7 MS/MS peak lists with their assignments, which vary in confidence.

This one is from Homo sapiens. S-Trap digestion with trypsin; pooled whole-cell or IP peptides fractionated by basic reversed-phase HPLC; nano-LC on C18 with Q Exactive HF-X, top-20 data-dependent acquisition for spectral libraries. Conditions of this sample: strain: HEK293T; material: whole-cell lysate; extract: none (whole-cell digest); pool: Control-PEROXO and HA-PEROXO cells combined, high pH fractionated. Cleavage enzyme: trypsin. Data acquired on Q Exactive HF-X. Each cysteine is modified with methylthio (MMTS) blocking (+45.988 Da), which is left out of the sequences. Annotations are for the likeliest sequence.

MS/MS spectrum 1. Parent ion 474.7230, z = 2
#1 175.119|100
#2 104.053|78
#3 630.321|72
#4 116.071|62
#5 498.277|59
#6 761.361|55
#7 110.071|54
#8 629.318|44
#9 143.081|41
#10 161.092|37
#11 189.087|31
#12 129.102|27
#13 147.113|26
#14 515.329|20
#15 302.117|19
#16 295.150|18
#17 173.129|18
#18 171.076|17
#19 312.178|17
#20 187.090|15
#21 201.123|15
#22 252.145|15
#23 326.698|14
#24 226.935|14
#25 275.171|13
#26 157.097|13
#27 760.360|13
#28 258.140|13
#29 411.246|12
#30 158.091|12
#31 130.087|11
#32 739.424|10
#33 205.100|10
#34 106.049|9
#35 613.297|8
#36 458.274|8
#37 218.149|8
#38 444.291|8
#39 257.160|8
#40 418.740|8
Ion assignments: [(175.119, "y1"), (312.178, "y2"), (411.246, "y3"), (498.277, "y4"), (629.318, "y5"), (760.360, "y6"), (189.087, "b2"), (158.091, "y1-NH3"), (295.150, "y2-NH3"), (171.076, "b2-H2O"), (302.117, "b3-H2O"), (161.092, "a2"), (104.053, "immonium M"), (110.071, "immonium H")]
First choice: STMMSVHR
Estimated probability: 99%
Mods: none; Chemical formula: C37H65N13O12S2; Mass error: -0.3 ppm; Explained intensity: 49%; Bonds covered: 6 of 7; Species: Homo sapiens; Neutral mass: 947.431 Da; Termini: one end was not made by the enzyme

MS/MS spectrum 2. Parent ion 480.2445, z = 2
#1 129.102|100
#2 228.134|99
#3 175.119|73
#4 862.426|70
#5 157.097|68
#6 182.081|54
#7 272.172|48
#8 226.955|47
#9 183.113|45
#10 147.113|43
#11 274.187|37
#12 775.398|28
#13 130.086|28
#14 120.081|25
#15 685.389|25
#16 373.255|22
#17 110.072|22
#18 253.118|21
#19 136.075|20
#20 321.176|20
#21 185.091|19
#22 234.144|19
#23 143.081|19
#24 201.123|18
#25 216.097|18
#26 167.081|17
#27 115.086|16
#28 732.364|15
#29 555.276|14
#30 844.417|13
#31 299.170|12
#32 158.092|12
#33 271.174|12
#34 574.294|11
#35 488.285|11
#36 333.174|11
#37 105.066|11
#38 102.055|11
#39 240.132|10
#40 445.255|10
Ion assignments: [(175.119, "y1"), (274.187, "y2"), (373.255, "y3"), (488.285, "y4"), (775.398, "y7"), (862.426, "y8"), (185.091, "b2"), (158.092, "y1-NH3"), (844.417, "y8-H2O"), (167.081, "b2-H2O"), (157.097, "a2"), (102.055, "immonium E")]
First choice: PSGTEDVVR
Estimated probability: 99%
Mods: none; Chemical formula: C39H66N12O16; Mass error: +2.6 ppm; Explained intensity: 32%; Bonds covered: 6 of 8; Species: Homo sapiens; Neutral mass: 958.474 Da

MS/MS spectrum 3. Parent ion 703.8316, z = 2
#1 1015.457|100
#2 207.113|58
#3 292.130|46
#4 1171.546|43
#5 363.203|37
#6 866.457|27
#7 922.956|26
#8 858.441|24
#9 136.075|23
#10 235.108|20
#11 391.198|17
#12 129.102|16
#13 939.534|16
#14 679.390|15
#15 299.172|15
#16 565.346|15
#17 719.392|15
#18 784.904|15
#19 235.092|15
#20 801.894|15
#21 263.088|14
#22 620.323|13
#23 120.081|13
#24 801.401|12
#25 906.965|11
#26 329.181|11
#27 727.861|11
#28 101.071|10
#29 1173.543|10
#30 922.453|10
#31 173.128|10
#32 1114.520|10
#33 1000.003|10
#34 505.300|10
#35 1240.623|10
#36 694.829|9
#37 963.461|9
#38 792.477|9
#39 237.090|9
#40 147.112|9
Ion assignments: [(147.112, "y1"), (505.300, "y5"), (620.323, "y6"), (719.392, "y7"), (866.457, "y8"), (1015.457, "y9"), (1114.520, "y10"), (1171.546, "y11"), (235.108, "b2"), (292.130, "b3"), (391.198, "b4"), (129.102, "y1-H2O"), (207.113, "a2"), (363.203, "a4"), (120.081, "immonium F"), (136.075, "immonium Y")]
First choice: AYGVCFVDTSLGK as its M+1 isotope
Estimated probability: 99%
Mods: only the fixed ones; Chemical formula: C62H96N14O19S2; Explained intensity: 60%; Bonds covered: 8 of 12; Species: Homo sapiens; Neutral mass: 1405.649 Da (M+1 peak)

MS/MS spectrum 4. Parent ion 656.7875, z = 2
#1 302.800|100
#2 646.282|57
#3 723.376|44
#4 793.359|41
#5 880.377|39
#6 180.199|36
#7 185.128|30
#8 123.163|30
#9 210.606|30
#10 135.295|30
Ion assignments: [(646.282, "y5"), (793.359, "y6"), (880.377, "y7"), (185.128, "b2")]
First choice: ALCVSFPQPCR
Estimated probability: 90%
Mods: only the fixed ones; Chemical formula: C55H89N15O14S4; Mass error: +0.6 ppm; Explained intensity: 38%; Bonds covered: 4 of 10; Species: Homo sapiens; Neutral mass: 1311.560 Da; Termini: one end was not made by the enzyme

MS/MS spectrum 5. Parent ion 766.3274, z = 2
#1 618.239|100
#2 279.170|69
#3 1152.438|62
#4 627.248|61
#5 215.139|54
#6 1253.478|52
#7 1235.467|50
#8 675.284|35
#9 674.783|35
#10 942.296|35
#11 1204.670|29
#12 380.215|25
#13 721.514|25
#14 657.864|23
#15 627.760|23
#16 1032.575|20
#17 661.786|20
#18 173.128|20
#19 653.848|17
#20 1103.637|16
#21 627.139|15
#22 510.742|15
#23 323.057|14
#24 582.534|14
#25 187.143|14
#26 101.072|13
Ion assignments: [(279.170, "y2"), (380.215, "y3"), (942.296, "b8"), (1152.438, "b10"), (1253.478, "b11"), (627.248, "b11^2+"), (1235.467, "b11-H2O"), (618.239, "b11-H2O^2+"), (674.783, "b12-H2O^2+"), (675.284, "b12-NH3^2+"), (187.143, "int(IT-CO)"), (215.139, "int(IT)")]
First choice: SSECMKDDPITLF
Estimated probability: 75%
Neutral mass: 1530.640 Da

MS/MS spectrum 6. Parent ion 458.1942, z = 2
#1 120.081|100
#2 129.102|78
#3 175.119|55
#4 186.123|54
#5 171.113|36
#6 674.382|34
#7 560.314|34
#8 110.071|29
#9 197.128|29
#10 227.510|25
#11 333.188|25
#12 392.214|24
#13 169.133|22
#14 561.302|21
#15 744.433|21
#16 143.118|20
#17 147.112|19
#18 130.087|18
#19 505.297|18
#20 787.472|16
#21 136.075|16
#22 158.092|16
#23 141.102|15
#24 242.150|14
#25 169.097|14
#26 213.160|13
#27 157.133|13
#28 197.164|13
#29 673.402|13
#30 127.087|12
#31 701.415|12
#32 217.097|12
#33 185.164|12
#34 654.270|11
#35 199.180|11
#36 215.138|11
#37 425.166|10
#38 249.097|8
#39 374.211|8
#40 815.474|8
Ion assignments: nothing assigned
First choice: unknown
Neutral mass: 914.374 Da

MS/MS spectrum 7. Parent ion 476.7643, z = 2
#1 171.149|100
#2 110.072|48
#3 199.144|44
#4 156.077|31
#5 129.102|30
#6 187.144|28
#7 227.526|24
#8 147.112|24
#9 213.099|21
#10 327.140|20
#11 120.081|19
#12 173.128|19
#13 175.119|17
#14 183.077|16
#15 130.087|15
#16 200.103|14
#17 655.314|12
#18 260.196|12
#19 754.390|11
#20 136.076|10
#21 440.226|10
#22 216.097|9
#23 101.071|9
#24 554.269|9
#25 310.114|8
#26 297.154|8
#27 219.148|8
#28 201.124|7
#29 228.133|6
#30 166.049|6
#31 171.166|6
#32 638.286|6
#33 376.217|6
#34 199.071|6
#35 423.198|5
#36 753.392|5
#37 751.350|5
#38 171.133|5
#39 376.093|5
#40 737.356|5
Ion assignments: [(156.077, "y1"), (213.099, "y2"), (327.140, "y3"), (440.226, "y4"), (554.269, "y5"), (655.314, "y6"), (754.390, "y7"), (199.144, "b2"), (310.114, "y3-NH3"), (423.198, "y4-NH3"), (638.286, "y6-NH3"), (737.356, "y7-NH3"), (171.149, "a2"), (173.128, "int(VT-CO)"), (201.124, "int(VT)"), (216.097, "int(TN)"), (228.133, "int(NL)"), (110.072, "immonium H")]
First choice: VVVTNLNGH
Estimated probability: 99%
Mods: none; Chemical formula: C41H69N13O13; Mass error: +0.3 ppm; Explained intensity: 57%; Bonds covered: 7 of 8; Species: Homo sapiens; Neutral mass: 951.514 Da; Termini: one end was not made by the enzyme